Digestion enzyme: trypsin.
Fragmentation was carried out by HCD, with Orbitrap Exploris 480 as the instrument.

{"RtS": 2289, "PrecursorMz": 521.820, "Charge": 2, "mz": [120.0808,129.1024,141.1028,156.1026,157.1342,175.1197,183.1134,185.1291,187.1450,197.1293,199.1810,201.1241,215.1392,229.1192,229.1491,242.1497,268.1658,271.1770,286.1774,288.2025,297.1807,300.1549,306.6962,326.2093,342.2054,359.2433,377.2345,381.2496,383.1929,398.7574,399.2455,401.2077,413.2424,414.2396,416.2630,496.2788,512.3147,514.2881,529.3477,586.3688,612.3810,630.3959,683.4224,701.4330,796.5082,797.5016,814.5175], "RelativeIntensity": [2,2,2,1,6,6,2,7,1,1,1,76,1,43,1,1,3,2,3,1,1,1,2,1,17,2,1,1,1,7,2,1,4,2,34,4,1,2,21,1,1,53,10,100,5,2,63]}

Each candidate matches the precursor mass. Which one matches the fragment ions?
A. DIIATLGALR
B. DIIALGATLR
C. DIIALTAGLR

Select A (DIIATLGALR). How many b and y ions does each candidate match? 12 for A, 8 for B and 9 for C.

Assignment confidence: secure, 99%
Explained peaks:
157.1342 internal IA-CO
175.1197 y1
185.1291 internal IA
187.1450 internal TL-CO
197.1293 internal TL-H2O
201.1241 a2
215.1392 internal TL
229.1192 b2
242.1497 internal LGA
268.1658 internal IAT-H2O
271.1770 y2-NH3
286.1774 internal IAT
288.2025 y2
306.6962 y6-H2O^2
342.2054 b3
359.2433 y3
398.7574 y8-H2O^2
399.2455 y8-NH3^2
413.2424 b4
416.2630 y4
496.2788 b5-H2O
514.2881 b5
529.3477 y5
612.3810 y6-H2O
630.3959 y6
683.4224 y7-H2O
701.4330 y7
796.5082 y8-H2O
814.5175 y8